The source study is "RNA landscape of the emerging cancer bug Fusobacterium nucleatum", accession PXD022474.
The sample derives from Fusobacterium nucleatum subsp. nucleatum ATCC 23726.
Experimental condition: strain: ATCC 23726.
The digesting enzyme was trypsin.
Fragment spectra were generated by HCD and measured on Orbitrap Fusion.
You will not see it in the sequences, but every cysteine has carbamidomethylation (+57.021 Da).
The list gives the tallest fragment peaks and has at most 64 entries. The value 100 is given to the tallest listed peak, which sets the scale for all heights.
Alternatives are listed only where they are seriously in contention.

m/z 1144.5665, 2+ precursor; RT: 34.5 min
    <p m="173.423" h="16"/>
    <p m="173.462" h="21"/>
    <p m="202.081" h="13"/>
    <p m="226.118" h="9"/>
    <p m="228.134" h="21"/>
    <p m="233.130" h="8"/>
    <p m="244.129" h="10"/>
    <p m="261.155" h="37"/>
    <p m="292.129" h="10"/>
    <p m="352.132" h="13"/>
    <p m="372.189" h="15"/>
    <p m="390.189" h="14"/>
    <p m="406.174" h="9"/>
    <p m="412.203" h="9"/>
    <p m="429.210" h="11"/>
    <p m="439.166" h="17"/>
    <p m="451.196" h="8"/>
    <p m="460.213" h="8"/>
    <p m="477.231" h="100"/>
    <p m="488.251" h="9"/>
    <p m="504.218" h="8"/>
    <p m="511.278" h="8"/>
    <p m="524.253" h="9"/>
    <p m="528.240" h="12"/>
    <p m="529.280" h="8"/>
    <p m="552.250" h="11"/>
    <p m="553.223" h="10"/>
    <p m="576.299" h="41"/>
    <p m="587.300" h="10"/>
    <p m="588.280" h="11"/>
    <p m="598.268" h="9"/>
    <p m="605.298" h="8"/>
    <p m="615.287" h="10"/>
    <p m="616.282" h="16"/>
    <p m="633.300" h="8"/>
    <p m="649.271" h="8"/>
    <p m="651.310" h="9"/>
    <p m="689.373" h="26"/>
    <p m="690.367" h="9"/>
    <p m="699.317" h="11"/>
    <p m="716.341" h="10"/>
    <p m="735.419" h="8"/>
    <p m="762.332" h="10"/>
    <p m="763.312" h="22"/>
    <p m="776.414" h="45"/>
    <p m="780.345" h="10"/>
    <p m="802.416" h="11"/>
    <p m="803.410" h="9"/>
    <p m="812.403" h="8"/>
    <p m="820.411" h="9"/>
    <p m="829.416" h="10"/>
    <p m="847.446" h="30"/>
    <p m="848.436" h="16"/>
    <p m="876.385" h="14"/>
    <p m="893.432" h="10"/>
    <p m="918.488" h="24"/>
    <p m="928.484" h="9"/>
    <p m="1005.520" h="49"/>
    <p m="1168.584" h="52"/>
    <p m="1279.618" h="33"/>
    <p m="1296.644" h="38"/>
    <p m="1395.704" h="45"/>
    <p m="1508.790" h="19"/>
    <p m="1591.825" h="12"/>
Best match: GGLNSGFM[+15.9949]IVQYSAASLVSENK
P(correct): 99%
Not ruled out: nothing close
Molecular formula: C99H158N26O34S | Theoretical neutral mass: 2287.1154 Da | Precursor mass error: +1.3 ppm | Explained intensity: 67% | Bonds covered: 14 of 21 | Protein match: Histidine ammonia-lyase 1 (hutH1, Q8RFC2) | Location: 380-401 | Species: Fusobacterium nucleatum | Observed mass: 2287.118 Da | Stretches of unproven order: G1-L3, N4-S5, G6-F7, S16-L17, S19-E20, N21-K22
Peaks accounted for: 202.081 int NS; 228.134 b3; 244.129 y2-NH3; 261.155 y2; 292.129 int QY; 352.132 int GFM[+15.9949]; 372.189 y3-H2O; 406.174 int NSGF; 429.210 b5; 439.166 int SGFM[+15.9949]; 477.231 y4; 488.251 int M[+15.9949]IVQ; 576.299 y5; 615.287 b7-H2O; 633.300 b7; 716.341 b8-CH4SO; 763.312 b8-NH3; 776.414 y7; 829.416 b9-CH4SO; 847.446 y8; 876.385 b9-NH3; 918.488 y9; 928.484 b10-CH4SO; 1005.520 y10; 1168.584 y11; 1279.618 y12-NH3; 1296.644 y12; 1395.704 y13; 1508.790 y14; 1591.825 y15-CH4SO